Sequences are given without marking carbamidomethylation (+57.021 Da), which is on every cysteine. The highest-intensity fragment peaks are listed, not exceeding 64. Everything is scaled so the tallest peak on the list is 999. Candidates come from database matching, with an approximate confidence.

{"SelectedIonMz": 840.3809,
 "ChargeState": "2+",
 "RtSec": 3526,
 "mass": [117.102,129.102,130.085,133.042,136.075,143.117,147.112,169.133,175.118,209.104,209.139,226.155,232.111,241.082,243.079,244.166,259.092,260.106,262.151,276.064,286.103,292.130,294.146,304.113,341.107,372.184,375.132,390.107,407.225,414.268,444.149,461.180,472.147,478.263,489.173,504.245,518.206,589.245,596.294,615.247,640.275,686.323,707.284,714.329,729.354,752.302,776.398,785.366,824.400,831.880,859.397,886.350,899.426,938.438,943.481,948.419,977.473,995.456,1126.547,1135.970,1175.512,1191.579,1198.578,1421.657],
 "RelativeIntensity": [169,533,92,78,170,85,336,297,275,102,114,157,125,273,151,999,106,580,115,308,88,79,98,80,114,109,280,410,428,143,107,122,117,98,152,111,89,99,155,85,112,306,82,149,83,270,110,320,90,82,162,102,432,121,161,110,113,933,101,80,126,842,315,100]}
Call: VCDNPVGCSNVAYPK
Est. probability: 0.99
Matched intensity: 54%
Bonds covered: 9 of 14
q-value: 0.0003
Stretches of unproven order: V1-C2, P5-V6, C8-V11
Marked peaks: 244.17 = y2 | 995.46 = y9 | 1191.58 = y11 | 260.11 = b2 | 129.10 = y1-H2O | 407.23 = y3 | 390.11 = int(CDN) | 147.11 = y1 | 276.06 = int(CD) | 375.13 = b3 | 136.08 = Imm-Y | 226.16 = y2-H2O | 596.29 = y11²⁺ | 489.17 = b4 | 232.11 = a2 | 461.18 = a4 | 938.44 = y8 | 472.15 = b4-NH3 | 372.18 = int(SNVA) | 478.26 = y4 | 130.09 = y1-NH3 | 133.04 = Imm-C(cam)

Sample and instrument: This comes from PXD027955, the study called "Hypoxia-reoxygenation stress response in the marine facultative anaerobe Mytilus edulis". Sampled organism(s): Mytilus edulis. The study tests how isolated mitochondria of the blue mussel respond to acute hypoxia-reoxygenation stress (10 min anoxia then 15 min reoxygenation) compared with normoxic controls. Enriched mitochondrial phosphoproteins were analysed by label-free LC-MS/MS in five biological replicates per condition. Sample conditions: material: digestive gland mitochondria; extract: phosphoprotein enrichment; treatment: hypoxia-reoxygenation (10 min anoxia, 15 min reoxygenation). Digestion: trypsin. The data come from Q Exactive.